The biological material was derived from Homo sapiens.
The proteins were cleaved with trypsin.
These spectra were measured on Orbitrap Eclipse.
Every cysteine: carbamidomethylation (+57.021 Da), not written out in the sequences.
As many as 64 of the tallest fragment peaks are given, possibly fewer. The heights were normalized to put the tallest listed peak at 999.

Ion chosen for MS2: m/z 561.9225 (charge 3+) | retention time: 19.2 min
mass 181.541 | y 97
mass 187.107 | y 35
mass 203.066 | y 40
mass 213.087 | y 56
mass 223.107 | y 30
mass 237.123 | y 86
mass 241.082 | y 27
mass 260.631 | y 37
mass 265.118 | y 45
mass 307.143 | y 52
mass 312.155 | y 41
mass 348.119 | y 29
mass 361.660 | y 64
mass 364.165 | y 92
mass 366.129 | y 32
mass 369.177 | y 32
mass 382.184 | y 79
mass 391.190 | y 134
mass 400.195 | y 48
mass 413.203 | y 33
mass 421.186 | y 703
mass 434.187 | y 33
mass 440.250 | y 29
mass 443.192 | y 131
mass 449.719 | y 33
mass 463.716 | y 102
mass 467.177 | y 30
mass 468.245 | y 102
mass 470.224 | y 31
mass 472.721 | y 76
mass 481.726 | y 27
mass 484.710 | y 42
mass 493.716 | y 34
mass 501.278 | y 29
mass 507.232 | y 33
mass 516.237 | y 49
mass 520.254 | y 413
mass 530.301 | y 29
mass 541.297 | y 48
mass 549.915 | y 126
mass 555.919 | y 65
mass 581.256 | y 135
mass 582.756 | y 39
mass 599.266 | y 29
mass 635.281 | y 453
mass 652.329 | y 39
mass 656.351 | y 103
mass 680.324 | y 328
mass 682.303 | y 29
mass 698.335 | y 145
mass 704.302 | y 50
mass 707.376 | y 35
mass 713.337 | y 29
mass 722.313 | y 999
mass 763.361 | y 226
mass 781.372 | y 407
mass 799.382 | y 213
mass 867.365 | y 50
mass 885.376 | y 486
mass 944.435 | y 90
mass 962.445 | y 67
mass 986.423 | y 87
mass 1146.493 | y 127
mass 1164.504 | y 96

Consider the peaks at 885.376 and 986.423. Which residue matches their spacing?
The two peaks differ by 101.047; this matches threonine (T), residue mass 101.048.

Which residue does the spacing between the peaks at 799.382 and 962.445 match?
The residue mass of tyrosine (Y) is 163.063, which matches the gap of 163.063.

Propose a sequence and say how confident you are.
1) EEKPDVTYSDVGGCK (prob. 0.99)

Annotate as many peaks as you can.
{"203.066": "internal SD", "213.087": "internal PD", "237.123": "internal TY-CO", "241.082": "b2-H2O", "260.631": "y5^2", "265.118": "internal TY", "307.143": "y2", "312.155": "internal PDV", "348.119": "internal YSD-H2O", "361.660": "y7^2", "364.165": "y3", "366.129": "internal YSD", "369.177": "b3-H2O", "391.190": "b7-H2O^2", "400.195": "b7^2", "413.203": "internal PDVT", "421.186": "y4", "434.187": "y8-H2O^2", "440.250": "internal KPDV", "443.192": "y8^2", "467.177": "internal TYSD", "470.224": "internal EKPD", "472.721": "b8-H2O^2", "481.726": "b8^2", "484.710": "y9-H2O^2", "493.716": "y9^2", "516.237": "b9-H2O^2", "520.254": "y5", "555.919": "p-H2O^3", "581.256": "b5-H2O", "582.756": "b10^2", "599.266": "b5", "635.281": "y6", "680.324": "b6-H2O", "698.335": "b6", "704.302": "y7-H2O", "713.337": "y13^2", "722.313": "y7", "781.372": "b7-H2O", "799.382": "b7", "867.365": "y8-H2O", "885.376": "y8", "944.435": "b8-H2O", "962.445": "b8", "986.423": "y9", "1146.493": "b10-H2O", "1164.504": "b10"}

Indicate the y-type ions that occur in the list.
y2, y3, y4, y5, y6, y7, y8, y9 and y13.

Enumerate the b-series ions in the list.
b5, b6, b7, b8 and b10.

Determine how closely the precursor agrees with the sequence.
Against the calculated m/z of 561.9225, the error is -0.1 ppm.